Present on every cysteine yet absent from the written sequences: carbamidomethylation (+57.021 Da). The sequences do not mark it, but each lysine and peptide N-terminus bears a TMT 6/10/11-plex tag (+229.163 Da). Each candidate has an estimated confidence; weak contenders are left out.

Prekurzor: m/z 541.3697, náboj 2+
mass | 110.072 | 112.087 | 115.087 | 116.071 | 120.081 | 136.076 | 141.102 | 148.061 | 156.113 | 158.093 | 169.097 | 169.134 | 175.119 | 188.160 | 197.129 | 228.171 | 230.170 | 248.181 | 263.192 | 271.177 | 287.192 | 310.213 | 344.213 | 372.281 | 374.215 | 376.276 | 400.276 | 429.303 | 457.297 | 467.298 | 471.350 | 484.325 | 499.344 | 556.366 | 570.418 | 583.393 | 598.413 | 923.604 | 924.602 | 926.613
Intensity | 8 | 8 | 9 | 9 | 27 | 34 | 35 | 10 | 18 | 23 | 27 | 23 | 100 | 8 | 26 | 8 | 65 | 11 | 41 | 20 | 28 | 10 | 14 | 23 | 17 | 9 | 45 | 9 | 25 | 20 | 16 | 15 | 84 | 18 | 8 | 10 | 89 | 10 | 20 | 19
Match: GLVVPVLR
Match confidence: high
Next best: n/a
PTMs: only the fixed ones; Calculated monoisotopic mass: 1080.7222 Da; Precursor mass error: +2.4 ppm; Matched intensity: 61%; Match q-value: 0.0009; Protein match: dihydrolipoyllysine-residue succinyltransferase (EHUX00137_LOCUS44717, A0A6S9THC2); Taxon: Emiliania huxleyi; Observed mass: 1080.725 Da; Stretches of unproven order: P5-L7
Fragment assignments:
  112.09 imm R-NH3
  158.09 y1-NH3+
  169.13 int(VP-CO)
  175.12 y1+
  197.13 int(VP)
  230.17 tag ion
  271.18 y2-NH3+
  287.19 b1+
  310.21 int(PVL)
  372.28 a2+
  400.28 b2+
  467.30 y4-NH3+
  471.35 a3+
  484.33 y4+
  499.34 b3+
  570.42 a4+
  583.39 y5+
  598.41 b4+

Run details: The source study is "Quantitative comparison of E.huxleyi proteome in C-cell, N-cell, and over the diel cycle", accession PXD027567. The sample analysed here came from Emiliania huxleyi. The peptides result from digestion with trypsin. Spectra were acquired by HCD fragmentation; the instrument was Q Exactive HF.